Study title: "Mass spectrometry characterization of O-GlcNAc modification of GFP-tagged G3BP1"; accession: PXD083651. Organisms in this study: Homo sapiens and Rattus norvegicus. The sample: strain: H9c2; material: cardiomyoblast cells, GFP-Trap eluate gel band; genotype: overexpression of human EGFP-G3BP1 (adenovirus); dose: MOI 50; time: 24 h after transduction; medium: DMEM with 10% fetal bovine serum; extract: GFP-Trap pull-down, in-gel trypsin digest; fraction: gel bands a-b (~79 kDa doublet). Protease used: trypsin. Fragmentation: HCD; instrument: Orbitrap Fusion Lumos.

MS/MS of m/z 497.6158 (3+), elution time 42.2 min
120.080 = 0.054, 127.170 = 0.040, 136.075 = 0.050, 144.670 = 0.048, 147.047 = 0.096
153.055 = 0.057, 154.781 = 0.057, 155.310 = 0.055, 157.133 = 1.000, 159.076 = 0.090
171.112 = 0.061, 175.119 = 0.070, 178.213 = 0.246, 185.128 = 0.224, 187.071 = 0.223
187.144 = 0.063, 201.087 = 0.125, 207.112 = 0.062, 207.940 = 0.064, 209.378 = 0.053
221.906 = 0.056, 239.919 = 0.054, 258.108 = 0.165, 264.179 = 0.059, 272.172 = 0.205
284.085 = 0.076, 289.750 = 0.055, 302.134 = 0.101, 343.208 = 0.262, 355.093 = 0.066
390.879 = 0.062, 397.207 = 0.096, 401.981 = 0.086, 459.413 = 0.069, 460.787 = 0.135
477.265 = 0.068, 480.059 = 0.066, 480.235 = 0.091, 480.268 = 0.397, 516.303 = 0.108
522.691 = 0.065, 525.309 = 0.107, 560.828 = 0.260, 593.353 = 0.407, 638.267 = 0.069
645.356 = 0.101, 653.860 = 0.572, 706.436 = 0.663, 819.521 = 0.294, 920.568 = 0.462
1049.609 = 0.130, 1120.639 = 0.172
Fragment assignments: 175.12 (y1 +R); 272.17 (y2 +P); 343.21 (y3 +A); 480.27 (y4 +H); 593.35 (y5 +L); 706.44 (y6 +L); 819.52 (y7 +I); 920.57 (y8 +T); 460.79 (y8++); 1049.61 (y9 +E); 525.31 (y9++); 1120.64 (y10 +A); 560.83 (y10++); 653.86 (y12++ +GE); 185.13 (b2 +AL); 516.30 (y9-H2O++); 157.13 (a2); 159.08 (internal GE-CO); 171.11 (internal LG); 187.07 (internal GE); 201.09 (internal EA); 258.11 (internal GEA); 302.13 (internal AET)
Rank 1: ALGEAETILLHAPR
Assignment confidence: 0.99
Modified residues: none
Molecular formula: C66H111N19O20
Monoisotopic mass: 1489.8253 Da
Cleavages seen: 11 of 13
Neutral mass: 1489.826 Da
Order taken from the database: A1-L2, G3-E4